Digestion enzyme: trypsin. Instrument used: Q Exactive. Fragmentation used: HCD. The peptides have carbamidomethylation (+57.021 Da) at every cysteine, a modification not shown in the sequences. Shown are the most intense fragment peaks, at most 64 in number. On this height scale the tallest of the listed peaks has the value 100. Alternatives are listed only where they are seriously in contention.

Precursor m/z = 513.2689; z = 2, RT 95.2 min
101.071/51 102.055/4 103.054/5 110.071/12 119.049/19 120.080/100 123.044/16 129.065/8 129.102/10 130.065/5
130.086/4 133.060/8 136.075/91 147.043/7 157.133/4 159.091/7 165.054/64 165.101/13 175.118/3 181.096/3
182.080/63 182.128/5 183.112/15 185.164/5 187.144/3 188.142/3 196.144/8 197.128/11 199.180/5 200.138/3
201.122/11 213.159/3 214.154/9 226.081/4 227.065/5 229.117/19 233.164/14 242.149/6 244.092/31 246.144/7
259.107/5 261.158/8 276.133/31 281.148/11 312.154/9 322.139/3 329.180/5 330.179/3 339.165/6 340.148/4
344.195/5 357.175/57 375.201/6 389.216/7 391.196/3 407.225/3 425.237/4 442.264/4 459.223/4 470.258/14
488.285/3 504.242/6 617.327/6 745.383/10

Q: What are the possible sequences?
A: LDQIFQVY (prob. 0.99)

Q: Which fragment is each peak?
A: 120.080 = F immonium | 136.075 = Y immonium | 182.080 = y1 | 357.175 = b3 | 101.071 = Q immonium | 244.092 = int(DQ) | 276.133 = int(FQ) | 229.117 = b2 | 233.164 = int(IF-CO) | 470.258 = b4 | 281.148 = y2 | 201.122 = a2 | 745.383 = b6 | 214.154 = int(QI-CO) | 261.158 = int(IF) | 389.216 = int(QIF) | 375.201 = int(FQV) | 617.327 = b5 | 339.165 = b3-H2O | 242.149 = int(QI) | 504.242 = int(DQIF) | 329.180 = a3 | 340.148 = b3-NH3 | 442.264 = a4 | 488.285 = int(IFQV) | 391.196 = y3-H2O

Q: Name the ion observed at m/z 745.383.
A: m/z 745.383 is labelled b6, which refers to the first 6 residues (LDQIFQ), charge 1+.